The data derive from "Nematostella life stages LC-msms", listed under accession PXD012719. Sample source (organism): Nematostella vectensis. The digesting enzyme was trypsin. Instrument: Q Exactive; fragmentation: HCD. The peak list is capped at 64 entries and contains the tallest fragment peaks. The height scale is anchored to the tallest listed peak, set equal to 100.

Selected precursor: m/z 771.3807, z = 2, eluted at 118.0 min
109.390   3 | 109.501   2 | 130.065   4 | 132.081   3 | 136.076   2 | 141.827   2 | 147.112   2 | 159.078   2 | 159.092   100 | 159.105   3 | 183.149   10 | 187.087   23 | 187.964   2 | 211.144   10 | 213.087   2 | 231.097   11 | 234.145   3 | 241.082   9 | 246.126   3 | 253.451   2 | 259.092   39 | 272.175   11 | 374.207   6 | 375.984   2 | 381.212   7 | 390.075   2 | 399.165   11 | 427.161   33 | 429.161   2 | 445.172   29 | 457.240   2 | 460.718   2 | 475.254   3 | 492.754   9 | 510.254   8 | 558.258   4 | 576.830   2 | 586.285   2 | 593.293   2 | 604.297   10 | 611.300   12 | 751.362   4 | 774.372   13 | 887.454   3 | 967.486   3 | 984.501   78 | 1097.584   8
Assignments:
imm(Y): 136.08
y1: 147.11
imm(W): 159.09
LP-CO internal: 183.15
LP internal: 211.14
a2: 231.10
y2: 234.15
b2-H2O: 241.08
b2: 259.09
PIY internal: 374.21
y3: 381.21
b3-H2O: 427.16
b3: 445.17
PIYT internal: 475.25
y8++: 492.75
y4: 510.25
b4: 558.26
y5-H2O: 593.29
PIYTE internal: 604.30
y5: 611.30
PIYTEF internal: 751.36
y6: 774.37
y7: 887.45
y8-NH3: 967.49
y8: 984.50
y9: 1097.58
Proposed sequence: EEWLPIYTEFSK - 0.99
Formula: C74H104N14O22; Theoretical neutral mass: 1540.7450 Da; Share of listed intensity explained: 83%; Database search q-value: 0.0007; From protein: EF-hand domain-containing protein (NEMVEDRAFT_v1g160634, A7RMQ2); Observed mass: 1540.747 Da; Termini: one end was not made by the enzyme